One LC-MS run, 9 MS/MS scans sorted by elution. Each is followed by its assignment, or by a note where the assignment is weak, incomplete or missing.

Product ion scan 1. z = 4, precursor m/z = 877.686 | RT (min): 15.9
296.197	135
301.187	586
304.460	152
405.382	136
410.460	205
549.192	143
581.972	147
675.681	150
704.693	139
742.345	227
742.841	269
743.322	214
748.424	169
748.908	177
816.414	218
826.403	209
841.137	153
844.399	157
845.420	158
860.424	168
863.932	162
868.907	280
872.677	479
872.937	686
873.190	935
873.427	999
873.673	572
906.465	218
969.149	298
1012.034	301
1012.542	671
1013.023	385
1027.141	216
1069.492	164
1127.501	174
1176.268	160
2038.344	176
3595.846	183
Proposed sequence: not identified

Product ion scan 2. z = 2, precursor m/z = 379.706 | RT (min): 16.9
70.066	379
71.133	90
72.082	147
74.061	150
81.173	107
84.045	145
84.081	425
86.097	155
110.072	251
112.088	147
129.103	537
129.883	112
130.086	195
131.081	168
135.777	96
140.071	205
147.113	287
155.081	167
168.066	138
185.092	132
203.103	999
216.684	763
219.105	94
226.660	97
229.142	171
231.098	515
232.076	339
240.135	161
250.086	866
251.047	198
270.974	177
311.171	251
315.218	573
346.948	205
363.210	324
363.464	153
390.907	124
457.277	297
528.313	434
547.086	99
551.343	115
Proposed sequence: TEAPAAAK
Probability correct: 50%
Marked peaks:
147.113,y1+ +K
457.277,y5+
229.142,y5++
528.313,y6+ +A
231.098,b2+ +TE
129.103,y1-H2O+
130.086,y1-NH3+
74.061,a1+
203.103,a2+
240.135,int APA
311.171,int APAA
70.066,Imm-P
84.045,Imm-E-H2O
84.081,Imm-K-NH3

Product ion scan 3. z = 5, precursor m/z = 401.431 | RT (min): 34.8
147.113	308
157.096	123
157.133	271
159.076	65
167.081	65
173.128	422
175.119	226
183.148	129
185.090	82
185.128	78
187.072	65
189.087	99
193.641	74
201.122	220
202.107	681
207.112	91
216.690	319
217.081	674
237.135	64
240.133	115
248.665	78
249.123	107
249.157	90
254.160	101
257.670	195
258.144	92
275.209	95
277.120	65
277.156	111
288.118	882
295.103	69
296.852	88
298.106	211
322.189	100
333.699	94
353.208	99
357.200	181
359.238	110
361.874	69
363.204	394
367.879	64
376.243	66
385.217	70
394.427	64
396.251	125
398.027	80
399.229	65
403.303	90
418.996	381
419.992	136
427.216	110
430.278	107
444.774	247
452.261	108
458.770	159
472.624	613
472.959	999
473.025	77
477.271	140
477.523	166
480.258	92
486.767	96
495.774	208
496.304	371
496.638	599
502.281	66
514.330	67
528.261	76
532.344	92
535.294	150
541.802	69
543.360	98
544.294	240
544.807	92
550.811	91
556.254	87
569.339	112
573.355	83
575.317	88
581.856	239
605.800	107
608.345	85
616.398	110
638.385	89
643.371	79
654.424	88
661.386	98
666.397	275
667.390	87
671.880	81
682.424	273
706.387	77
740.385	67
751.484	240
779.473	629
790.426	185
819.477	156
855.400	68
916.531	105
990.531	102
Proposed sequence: no peptide assigned

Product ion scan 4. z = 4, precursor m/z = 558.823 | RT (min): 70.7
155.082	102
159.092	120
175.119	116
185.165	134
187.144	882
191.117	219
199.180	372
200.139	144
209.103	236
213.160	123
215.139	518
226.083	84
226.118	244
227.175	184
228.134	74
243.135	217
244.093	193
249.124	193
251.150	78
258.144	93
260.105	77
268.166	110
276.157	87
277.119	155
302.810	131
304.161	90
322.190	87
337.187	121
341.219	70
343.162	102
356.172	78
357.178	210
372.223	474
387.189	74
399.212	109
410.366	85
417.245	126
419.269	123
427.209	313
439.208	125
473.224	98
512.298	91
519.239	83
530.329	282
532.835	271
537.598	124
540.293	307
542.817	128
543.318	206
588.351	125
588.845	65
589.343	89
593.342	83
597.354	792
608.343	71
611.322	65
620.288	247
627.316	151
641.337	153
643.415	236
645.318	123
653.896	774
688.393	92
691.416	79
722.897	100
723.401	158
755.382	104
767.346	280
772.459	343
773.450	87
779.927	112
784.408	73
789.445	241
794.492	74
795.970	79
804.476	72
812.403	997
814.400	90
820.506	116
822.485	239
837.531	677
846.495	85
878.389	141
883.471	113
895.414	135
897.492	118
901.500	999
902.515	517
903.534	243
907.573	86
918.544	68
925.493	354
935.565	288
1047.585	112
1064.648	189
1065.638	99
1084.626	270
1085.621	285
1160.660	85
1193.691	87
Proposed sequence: not identified
Some peaks fit a peptide that may have been co-isolated: AFAHITGGGLLENIPRVLPQK/4 at m/z 558.57, with y3+ 372.223, b4+ 427.209, b5+ 540.293, b6+ 641.337, b8+ 755.382, b9+ 812.403, y7+ 837.531, b10+ 925.493

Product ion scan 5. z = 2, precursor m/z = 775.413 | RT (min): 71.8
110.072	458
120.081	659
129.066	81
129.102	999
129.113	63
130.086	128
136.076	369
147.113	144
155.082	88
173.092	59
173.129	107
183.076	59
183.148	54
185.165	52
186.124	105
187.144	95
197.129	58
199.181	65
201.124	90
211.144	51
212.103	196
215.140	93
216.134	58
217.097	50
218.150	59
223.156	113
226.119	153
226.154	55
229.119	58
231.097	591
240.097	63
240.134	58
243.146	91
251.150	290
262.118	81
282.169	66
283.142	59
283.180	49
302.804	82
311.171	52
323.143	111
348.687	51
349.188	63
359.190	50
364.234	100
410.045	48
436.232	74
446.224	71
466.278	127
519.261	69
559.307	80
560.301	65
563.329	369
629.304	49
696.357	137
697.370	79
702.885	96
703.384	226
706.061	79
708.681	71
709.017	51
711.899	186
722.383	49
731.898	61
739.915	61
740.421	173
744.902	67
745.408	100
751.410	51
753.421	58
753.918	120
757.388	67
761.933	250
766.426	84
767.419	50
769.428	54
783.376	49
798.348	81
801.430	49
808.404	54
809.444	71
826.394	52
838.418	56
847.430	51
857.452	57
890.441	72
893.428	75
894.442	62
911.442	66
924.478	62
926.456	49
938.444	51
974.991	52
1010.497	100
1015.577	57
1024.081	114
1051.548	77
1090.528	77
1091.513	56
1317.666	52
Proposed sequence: QPSVKYATLVSNDK
Probability correct: 30%
Marked peaks:
147.113,y1+ +K
1010.497,y9+
226.119,b2+ +QP
703.384,b6+
129.102,y1-H2O+
130.086,y1-NH3+
702.885,y13-NH3++
757.388,b7-NH3+
857.452,b8-H2O+
136.076,Imm-Y

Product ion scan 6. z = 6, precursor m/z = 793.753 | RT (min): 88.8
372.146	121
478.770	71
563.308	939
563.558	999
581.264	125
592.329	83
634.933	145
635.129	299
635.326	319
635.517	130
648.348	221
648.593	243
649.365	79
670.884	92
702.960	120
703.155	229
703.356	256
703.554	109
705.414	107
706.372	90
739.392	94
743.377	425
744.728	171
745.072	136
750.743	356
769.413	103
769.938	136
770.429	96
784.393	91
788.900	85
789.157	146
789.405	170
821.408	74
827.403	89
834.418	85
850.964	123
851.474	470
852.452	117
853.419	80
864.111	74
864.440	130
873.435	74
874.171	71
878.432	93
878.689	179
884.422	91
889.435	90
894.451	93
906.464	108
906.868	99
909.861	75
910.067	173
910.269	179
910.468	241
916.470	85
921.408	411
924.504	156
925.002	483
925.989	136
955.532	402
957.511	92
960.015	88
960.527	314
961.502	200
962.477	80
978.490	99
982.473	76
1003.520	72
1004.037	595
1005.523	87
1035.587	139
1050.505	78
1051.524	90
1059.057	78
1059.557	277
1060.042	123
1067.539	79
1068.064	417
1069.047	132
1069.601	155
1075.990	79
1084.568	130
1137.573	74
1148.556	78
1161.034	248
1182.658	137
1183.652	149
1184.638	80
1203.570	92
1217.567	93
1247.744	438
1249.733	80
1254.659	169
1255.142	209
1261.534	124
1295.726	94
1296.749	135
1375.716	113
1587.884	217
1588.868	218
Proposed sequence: unassigned

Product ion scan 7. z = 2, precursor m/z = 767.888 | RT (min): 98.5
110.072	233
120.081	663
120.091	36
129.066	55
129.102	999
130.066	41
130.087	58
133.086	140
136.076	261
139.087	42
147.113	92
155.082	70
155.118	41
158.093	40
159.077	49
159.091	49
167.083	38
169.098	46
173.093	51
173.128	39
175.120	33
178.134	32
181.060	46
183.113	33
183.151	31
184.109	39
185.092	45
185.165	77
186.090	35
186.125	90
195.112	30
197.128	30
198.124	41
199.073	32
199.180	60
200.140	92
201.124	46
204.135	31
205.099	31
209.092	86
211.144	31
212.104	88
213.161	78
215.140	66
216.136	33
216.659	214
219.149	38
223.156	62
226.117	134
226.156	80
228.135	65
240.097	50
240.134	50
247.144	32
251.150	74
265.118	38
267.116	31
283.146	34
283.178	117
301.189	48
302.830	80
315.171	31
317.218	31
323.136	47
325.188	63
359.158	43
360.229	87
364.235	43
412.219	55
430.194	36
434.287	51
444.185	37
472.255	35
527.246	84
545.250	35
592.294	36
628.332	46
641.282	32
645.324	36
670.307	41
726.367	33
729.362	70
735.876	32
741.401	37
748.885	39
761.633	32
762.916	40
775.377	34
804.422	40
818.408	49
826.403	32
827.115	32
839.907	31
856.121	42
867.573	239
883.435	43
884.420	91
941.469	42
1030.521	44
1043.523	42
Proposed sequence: no reliable match

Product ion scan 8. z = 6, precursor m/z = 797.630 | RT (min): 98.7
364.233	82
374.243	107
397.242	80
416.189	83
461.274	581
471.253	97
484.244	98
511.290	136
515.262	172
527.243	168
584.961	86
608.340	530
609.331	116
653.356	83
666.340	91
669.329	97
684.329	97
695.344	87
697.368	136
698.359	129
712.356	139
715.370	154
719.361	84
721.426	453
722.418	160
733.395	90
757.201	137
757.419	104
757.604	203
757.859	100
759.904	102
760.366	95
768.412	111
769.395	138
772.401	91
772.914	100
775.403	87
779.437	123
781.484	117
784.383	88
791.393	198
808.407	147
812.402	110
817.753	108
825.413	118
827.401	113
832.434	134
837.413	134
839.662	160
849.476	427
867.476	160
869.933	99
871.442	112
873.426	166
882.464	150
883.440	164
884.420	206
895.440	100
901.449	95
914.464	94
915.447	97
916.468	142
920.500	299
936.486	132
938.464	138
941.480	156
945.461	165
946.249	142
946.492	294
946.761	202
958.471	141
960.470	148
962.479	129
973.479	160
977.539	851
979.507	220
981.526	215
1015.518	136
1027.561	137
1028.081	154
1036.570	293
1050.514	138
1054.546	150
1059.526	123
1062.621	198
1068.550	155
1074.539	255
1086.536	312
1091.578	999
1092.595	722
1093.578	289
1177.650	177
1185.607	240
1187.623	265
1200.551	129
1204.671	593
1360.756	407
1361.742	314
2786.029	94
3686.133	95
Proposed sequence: no peptide assigned
Some peaks fit a peptide that may have been co-isolated: GFNPVTVNSLGVLNGAQLFSLNK/3 at m/z 797.10, with y3+ 374.243, y4+ 461.274, b5+ 515.262, y5+ 608.340, y6+ 721.426, y9+ 977.539, y10+ 1091.578, y11+ 1204.671, y13+ 1360.756

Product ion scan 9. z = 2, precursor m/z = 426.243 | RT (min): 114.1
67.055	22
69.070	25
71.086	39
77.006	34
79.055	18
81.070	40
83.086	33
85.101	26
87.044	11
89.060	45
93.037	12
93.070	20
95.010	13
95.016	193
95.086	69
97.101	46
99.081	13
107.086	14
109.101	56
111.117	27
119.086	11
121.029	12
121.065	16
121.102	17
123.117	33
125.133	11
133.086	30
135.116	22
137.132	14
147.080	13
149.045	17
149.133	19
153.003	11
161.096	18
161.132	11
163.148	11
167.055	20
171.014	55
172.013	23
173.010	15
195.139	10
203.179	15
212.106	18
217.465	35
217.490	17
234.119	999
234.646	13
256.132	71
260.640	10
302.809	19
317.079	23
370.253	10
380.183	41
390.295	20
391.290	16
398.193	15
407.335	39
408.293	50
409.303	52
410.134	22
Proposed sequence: no peptide assigned

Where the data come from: In terms of species, the sample is from Mus musculus. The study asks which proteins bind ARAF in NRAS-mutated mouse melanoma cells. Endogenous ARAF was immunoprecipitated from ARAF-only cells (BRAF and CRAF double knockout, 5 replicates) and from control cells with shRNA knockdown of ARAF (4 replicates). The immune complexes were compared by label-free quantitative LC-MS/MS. Conditions of this sample: strain: NRAS-mutated mouse melanoma cells; material: cultured melanoma cells; medium: HAM F-12 with 10% fetal bovine serum; extract: anti-ARAF immunoprecipitation, on-bead tryptic digest. Digestion of the proteins employed trypsin. For these measurements the instrument was Q Exactive HF-X and fragmentation was done by HCD.